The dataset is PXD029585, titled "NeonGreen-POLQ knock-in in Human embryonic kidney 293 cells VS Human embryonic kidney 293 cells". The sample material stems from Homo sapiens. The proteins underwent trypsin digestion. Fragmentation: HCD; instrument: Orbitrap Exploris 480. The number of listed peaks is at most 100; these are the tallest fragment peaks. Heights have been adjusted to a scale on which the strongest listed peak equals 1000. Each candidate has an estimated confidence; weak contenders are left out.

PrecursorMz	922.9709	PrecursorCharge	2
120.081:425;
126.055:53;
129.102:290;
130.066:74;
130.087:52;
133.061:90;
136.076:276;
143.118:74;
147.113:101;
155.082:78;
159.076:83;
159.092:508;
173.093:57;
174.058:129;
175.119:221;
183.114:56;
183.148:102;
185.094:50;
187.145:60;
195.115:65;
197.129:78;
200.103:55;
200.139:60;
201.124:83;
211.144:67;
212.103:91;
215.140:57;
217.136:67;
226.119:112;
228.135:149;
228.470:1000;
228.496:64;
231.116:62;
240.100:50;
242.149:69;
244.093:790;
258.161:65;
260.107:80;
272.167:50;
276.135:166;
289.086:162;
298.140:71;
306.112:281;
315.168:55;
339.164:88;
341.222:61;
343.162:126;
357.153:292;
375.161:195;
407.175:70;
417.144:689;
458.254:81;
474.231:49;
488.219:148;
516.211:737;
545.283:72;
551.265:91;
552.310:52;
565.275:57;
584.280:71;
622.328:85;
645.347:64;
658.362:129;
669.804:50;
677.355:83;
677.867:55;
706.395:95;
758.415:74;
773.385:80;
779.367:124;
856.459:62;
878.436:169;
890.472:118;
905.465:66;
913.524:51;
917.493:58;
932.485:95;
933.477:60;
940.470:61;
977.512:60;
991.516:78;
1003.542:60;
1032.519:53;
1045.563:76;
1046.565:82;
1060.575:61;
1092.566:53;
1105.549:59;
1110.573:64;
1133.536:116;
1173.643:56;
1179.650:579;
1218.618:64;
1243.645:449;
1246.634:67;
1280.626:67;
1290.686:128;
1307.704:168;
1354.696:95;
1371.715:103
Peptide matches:
1) TSWVQPLLM(ox)DLSPWR	99%
Modifications: oxidation on M9
Elemental formula: C85H129N21O23S
Monoisotopic mass: 1843.9291 Da
Precursor error: -1.0 ppm
Intensity explained: 24%
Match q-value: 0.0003
Protein: Vitamin K-dependent gamma-carboxylase (GGCX, P38435)
Marked peaks:
| m/z | ion |
|---|---|
| 159.092 | imm W |
| 175.119 | y1 |
| 357.153 | b3-H2O |
| 375.161 | b3 |
| 458.254 | y3 |
| 474.231 | b4 |
| 545.283 | y4 |
| 584.280 | b5-H2O |
| 622.328 | y10 2+ |
| 658.362 | y5 |
| 677.355 | y11-H2O 2+ |
| 773.385 | y6 |
| 1179.650 | y10-CH4SO |
| 1243.645 | y10 |
| 1307.704 | y11-CH4SO |
| 1354.696 | y11-NH3 |
| 1371.715 | y11 |